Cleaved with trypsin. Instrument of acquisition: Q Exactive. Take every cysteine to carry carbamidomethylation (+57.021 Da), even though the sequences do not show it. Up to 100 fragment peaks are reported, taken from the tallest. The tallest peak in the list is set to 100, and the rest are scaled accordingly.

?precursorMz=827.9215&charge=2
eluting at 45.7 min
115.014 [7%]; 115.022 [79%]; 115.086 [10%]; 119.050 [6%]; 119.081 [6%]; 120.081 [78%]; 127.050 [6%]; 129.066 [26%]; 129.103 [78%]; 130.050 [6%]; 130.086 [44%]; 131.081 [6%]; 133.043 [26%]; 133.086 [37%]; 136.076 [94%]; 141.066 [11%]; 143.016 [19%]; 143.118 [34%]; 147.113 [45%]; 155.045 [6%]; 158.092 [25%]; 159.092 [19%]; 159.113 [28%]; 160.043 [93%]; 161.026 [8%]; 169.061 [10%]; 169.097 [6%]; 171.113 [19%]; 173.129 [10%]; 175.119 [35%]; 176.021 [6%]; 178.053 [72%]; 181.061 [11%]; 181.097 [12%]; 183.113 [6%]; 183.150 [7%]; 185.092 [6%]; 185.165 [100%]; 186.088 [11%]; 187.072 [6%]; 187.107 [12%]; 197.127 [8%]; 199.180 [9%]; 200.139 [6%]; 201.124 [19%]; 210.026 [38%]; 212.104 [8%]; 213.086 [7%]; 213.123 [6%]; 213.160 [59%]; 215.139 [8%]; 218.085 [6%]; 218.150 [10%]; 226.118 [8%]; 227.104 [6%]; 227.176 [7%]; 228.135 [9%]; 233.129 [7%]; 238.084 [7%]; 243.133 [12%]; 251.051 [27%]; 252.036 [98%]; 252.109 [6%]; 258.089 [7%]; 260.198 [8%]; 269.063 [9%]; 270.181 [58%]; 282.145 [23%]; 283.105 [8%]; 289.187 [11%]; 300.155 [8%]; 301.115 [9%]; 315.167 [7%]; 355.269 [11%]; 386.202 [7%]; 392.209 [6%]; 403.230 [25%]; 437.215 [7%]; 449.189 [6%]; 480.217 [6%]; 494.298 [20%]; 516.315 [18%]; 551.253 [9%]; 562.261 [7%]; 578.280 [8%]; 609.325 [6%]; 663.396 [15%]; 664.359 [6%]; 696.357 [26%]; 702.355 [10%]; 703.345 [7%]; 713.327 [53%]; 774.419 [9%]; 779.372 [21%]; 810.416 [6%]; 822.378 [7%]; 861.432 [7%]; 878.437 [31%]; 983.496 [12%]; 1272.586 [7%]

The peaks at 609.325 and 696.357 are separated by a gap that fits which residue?
Measured gap 87.032 versus residue mass 87.032: a match to serine (S).

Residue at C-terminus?
That is lysine (K).

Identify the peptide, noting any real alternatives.
* VIGIECSSISDYAIK (0.99)

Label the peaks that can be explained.
185.165 -> a2, 136.076 -> immonium Y, 129.103 -> y1-H2O, 213.160 -> b2, 270.181 -> b3, 713.327 -> y13-NH3(2+), 147.113 -> y1, 130.086 -> y1-NH3, 696.357 -> y6, 133.043 -> immonium C(cam), 282.145 -> int GIE-H2O, 494.298 -> y4, 983.496 -> y9, 260.198 -> y2, 300.155 -> int GIE, 1272.586 -> y11, 609.325 -> y5

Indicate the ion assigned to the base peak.
It is a2 at m/z 185.165: the first 2 residues (VI), charge 1+, minus CO.